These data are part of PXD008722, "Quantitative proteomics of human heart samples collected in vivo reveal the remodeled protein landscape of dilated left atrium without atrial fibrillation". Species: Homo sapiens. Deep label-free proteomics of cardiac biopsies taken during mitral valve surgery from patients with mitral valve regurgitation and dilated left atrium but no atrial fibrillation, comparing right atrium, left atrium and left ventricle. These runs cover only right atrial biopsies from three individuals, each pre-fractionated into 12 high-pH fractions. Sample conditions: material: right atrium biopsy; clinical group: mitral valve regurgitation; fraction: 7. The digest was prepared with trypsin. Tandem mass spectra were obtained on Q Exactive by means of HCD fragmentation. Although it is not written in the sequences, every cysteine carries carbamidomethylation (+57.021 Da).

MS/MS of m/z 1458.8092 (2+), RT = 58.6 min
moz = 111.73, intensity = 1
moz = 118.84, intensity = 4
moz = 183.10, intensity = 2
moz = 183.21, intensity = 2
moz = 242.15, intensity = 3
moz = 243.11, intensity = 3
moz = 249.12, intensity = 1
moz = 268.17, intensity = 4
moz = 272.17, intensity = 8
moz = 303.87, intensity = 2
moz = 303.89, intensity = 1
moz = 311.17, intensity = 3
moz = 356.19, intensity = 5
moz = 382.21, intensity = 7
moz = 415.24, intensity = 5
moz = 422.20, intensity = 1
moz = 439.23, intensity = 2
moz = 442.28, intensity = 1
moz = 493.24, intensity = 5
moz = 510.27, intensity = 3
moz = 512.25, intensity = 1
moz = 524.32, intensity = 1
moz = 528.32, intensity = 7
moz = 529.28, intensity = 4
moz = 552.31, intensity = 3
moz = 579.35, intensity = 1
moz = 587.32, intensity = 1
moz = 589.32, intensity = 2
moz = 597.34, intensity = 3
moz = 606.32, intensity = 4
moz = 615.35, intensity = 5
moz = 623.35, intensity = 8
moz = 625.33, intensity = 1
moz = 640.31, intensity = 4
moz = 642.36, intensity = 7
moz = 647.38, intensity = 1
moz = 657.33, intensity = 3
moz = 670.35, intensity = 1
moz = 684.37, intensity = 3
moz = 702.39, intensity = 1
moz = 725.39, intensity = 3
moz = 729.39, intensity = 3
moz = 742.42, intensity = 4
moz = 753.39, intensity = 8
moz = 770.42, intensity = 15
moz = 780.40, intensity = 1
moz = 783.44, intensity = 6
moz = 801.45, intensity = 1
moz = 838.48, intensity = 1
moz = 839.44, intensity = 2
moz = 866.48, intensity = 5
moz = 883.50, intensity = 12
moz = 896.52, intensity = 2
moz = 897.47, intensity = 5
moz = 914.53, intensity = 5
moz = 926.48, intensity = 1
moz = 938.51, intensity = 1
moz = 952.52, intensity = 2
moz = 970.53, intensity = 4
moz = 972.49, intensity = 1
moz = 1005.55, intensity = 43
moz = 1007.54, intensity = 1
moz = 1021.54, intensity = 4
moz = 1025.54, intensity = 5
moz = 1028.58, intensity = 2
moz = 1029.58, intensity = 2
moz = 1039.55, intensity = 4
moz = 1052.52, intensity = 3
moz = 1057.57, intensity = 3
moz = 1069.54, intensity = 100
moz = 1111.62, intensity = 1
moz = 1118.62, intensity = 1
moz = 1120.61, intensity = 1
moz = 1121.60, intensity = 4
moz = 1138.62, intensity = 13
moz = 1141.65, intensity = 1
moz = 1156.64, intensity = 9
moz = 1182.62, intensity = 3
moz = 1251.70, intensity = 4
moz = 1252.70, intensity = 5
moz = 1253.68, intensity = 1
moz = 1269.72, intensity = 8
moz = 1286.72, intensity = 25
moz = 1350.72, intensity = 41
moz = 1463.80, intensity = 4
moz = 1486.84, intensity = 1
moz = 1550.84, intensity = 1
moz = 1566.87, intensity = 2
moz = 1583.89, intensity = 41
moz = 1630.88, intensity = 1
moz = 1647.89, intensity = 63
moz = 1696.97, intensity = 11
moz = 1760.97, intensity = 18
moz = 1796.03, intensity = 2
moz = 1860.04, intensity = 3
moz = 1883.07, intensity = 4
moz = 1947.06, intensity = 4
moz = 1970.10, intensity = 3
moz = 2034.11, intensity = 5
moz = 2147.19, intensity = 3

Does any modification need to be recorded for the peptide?
Yes. On the peptide: oxidation on M24.

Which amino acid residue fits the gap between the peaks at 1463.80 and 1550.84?
For a gap of 87.04, the match is serine (S), with residue mass 87.03.

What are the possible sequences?
IQNPVAFLSSVLPSLPAIPPTNAM[Oxidation]GLPR
Match confidence: 99%

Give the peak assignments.
| m/z | ion |
|---|---|
| 242.15 | b2 |
| 243.11 | internal QN |
| 268.17 | internal PVA |
| 272.17 | y2 |
| 311.17 | internal NPV |
| 356.19 | b3 |
| 382.21 | internal NPVA |
| 415.24 | internal PVAF |
| 439.23 | internal QNPV |
| 442.28 | y4 |
| 524.32 | a5 |
| 528.32 | internal PVAFL |
| 552.31 | b5 |
| 579.35 | internal PSLPAI |
| 589.32 | y5 |
| 606.32 | b6-NH3 |
| 615.35 | internal PVAFLS |
| 623.35 | b6 |
| 742.42 | a7 |
| 753.39 | b7-NH3 |
| 770.42 | b7 |
| 866.48 | b8-NH3 |
| 883.50 | b8 |
| 952.52 | b9-H2O |
| 970.53 | b9 |
| 972.49 | y9 |
| 1005.55 | y10-CH4SO |
| 1029.58 | a10 |
| 1039.55 | b10-H2O |
| 1052.52 | y10-NH3 |
| 1057.57 | b10 |
| 1069.54 | y10 |
| 1118.62 | y11-CH4SO |
| 1138.62 | b11-H2O |
| 1156.64 | b11 |
| 1182.62 | y11 |
| 1251.70 | b12-H2O |
| 1252.70 | b12-NH3 |
| 1269.72 | b12 |
| 1286.72 | y13-CH4SO |
| 1350.72 | y13 |
| 1463.80 | y14 |
| 1486.84 | y15-CH4SO |
| 1550.84 | y15 |
| 1566.87 | b15 |
| 1583.89 | y16-CH4SO |
| 1630.88 | y16-NH3 |
| 1647.89 | y16 |
| 1696.97 | y17-CH4SO |
| 1760.97 | y17 |
| 1796.03 | y18-CH4SO |
| 1860.04 | y18 |
| 1883.07 | y19-CH4SO |
| 1947.06 | y19 |
| 1970.10 | y20-CH4SO |
| 2034.11 | y20 |
| 2147.19 | y21 |